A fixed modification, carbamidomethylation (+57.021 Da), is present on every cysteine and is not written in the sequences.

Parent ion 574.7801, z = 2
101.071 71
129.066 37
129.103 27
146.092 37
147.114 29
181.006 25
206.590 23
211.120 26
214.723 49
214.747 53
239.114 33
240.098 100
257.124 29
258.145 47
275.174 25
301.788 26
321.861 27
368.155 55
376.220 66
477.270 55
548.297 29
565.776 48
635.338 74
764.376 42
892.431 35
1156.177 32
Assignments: 147.114 y1 +K, 275.174 y2 +Q, 376.220 y3 +T, 477.270 y4 +T, 548.297 y5 +A, 635.338 y6 +S, 764.376 y7 +E, 892.431 y8 +Q, 257.124 b2 +QQ, 129.103 y1-H2O, 258.145 y2-NH3, 239.114 b2-H2O, 240.098 b2-NH3, 368.155 b3-NH3, 101.071 a1, 565.776 precursor-H2O++
Match: QQQESATTQK
Conf.: 99%
Mods: none | Cleavage: one end was not made by the enzyme | Order not shown by the fragments: none

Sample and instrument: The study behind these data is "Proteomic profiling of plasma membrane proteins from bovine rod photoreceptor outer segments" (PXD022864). The study's record names Bos taurus and Mus musculus. The proteins had been digested by trypsin. Run on Q Exactive HF, fragmented with HCD.